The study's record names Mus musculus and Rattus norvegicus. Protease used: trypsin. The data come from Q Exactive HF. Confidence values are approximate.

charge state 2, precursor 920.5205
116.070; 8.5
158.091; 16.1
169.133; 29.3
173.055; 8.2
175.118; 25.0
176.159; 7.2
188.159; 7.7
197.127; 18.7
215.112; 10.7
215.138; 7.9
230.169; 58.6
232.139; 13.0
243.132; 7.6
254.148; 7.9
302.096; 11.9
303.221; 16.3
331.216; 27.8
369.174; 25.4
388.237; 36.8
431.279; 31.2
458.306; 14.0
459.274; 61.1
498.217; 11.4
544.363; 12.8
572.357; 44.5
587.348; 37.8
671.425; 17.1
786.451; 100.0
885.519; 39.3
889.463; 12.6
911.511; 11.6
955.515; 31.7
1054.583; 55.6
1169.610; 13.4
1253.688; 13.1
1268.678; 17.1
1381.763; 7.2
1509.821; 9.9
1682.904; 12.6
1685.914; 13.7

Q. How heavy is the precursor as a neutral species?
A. (m/z − 1.00728) × 2 = 1839.026 Da.

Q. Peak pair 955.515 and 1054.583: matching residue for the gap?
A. Difference 99.068, in line with valine (V) (residue mass 99.068).

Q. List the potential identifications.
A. (+229.16)-TGAIVDVPVGDELLGR
Est. probability: 99%

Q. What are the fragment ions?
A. y1 = 175.118; y2 = 232.139; y4 = 458.306; y5 = 587.348; y9 = 955.515; y10 = 1054.583; y11 = 1169.610; y12 = 1268.678; y13 = 1381.763; y15 = 1509.821; b1 = 331.216; b2 = 388.237; b3 = 459.274; b4 = 572.357; b5 = 671.425; b6 = 786.451; b7 = 885.519; b11 = 1253.688; y1-NH3 = 158.091; y2-NH3 = 215.112; a1 = 303.221; a3 = 431.279; a4 = 544.363; prec-H2O++ = 911.511; int VP-CO = 169.133; int GD = 173.055; int VP = 197.127; int EL-CO = 215.138; int EL = 243.132; int PVG = 254.148; int GDE = 302.096; int PVGD = 369.174; int PVGDE = 498.217; intact tag = 230.169